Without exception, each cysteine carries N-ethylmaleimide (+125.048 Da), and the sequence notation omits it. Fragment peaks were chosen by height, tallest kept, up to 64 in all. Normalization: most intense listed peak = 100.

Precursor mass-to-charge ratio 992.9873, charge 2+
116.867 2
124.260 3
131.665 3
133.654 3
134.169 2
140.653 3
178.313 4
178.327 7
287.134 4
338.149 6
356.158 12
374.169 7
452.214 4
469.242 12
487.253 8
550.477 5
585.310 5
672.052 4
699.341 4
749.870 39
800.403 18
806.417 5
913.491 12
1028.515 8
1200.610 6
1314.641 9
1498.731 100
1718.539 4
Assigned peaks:
1498.731 y(18)
749.870 y(18)(2+)
800.403 y(10)
469.242 b(5)-H2O
356.158 b(4)-H2O
913.491 y(11)
1314.641 y(16)
1028.515 y(12)
487.253 b(5)
374.169 b(4)
1200.610 y(14)
806.417 y(19)(2+)
585.310 y(7)
287.134 b(3)
Proposed peptide: ANTSLPSGGTADIGSAGGPAGAR
P(correct): 0.90
Modified residues: none
Monoisotopic mass: 1983.9610 Da
Mass error: -0.5 ppm
Matched intensity: 82%
Backbone bonds with an ion: 9 of 22
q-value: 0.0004
Order not shown by the fragments: A1-T3, P6-S7, T10-A11, G14-A16, G17-R23

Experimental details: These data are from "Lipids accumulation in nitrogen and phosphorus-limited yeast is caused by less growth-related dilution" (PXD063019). Organisms in this study: Yarrowia lipolytica and Rhodotorula toruloides. Conditions of this sample: strain: IFO0880; material: cells; method: label-free data-dependent acquisition, Orbitrap Fusion Lumos. Digestion protease: trypsin. The fragmentation method was HCD.